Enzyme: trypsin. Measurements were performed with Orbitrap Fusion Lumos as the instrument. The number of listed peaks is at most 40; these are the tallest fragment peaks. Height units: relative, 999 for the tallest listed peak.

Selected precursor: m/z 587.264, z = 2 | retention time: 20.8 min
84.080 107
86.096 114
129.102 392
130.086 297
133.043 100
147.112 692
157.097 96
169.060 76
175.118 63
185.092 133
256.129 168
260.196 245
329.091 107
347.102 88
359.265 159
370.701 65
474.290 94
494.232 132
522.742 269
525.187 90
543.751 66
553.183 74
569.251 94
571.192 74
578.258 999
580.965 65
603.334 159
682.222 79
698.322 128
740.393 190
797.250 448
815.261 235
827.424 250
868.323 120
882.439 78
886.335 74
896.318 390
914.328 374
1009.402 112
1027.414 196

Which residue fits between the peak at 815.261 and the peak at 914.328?
The gap amounts to 99.067; the matching residue is valine (V) at residue mass 99.068.

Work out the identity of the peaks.
147.11	y1
260.20	y2
359.27	y3
474.29	y4
603.33	y5
740.39	y6
370.70	y6++
827.42	y7
494.23	y8++
522.74	y9++
347.10	b3
571.19	b5
815.26	b7
914.33	b8
1027.41	b9
129.10	y1-H2O
130.09	y1-NH3
169.06	b2-H2O
329.09	b3-H2O
553.18	b5-H2O
682.22	b6-H2O
797.25	b7-H2O
896.32	b8-H2O
1009.40	b9-H2O
886.34	a8
578.26	parent-H2O++
84.08	Imm-K-NH3
86.10	Imm-L/I
133.04	Imm-C(cam)

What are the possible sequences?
{"EGC(cam)SHEDVLK": "99%"}